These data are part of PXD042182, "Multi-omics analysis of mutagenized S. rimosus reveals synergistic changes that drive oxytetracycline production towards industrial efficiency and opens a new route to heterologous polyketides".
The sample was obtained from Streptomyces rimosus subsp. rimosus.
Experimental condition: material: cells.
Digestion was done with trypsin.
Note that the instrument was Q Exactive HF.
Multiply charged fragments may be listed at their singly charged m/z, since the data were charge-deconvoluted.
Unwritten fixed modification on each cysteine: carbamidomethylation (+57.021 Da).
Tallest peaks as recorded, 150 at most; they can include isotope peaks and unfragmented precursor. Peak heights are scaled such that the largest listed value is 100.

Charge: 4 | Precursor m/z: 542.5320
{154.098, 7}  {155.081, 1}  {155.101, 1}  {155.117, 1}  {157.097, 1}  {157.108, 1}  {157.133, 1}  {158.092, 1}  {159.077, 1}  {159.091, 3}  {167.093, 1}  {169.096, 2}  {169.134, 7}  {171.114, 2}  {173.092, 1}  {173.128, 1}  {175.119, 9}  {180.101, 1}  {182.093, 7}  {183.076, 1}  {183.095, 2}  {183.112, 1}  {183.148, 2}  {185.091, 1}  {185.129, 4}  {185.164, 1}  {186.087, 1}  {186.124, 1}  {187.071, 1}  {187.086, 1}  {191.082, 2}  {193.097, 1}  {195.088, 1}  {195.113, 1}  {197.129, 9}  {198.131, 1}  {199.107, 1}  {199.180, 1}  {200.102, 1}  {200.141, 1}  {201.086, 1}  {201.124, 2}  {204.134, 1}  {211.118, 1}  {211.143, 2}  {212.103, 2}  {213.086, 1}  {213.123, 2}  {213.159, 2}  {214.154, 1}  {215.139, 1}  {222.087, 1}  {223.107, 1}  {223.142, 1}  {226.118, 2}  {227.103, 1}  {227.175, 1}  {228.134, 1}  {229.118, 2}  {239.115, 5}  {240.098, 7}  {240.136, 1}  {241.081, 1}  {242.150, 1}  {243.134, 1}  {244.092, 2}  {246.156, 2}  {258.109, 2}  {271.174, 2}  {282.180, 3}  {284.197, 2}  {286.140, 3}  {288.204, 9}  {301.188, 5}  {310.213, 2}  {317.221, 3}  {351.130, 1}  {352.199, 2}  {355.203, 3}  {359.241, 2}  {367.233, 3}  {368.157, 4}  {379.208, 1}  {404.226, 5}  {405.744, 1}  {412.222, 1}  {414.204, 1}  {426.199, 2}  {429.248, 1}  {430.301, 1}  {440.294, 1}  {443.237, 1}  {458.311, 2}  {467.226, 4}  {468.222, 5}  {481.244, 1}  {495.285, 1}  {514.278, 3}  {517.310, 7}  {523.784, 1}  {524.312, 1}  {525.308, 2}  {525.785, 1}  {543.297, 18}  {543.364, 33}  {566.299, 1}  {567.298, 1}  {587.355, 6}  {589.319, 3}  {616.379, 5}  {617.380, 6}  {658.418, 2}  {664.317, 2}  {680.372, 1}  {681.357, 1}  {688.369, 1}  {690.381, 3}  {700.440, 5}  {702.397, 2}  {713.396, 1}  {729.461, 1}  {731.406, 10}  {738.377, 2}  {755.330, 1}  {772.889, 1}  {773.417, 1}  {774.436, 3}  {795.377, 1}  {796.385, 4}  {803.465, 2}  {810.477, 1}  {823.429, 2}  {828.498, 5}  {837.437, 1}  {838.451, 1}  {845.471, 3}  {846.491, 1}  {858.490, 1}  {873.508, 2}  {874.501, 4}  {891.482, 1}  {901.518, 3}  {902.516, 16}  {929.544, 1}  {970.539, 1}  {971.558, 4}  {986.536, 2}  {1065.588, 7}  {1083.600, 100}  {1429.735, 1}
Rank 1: [+26.0157]-LGLGAGENLNEHVVGHGWPGK, 25%
Measured neutral mass: 2166.099 Da
Peak assignments:
159.09: W immonium
169.13: a2
186.12: y2-H2O
197.13: b2
198.13: b2 isotope
204.13: y2
301.19: y3
310.21: b3
367.23: b4
664.32: y6-NH3
738.38: b8
837.44: y8
1429.74: b14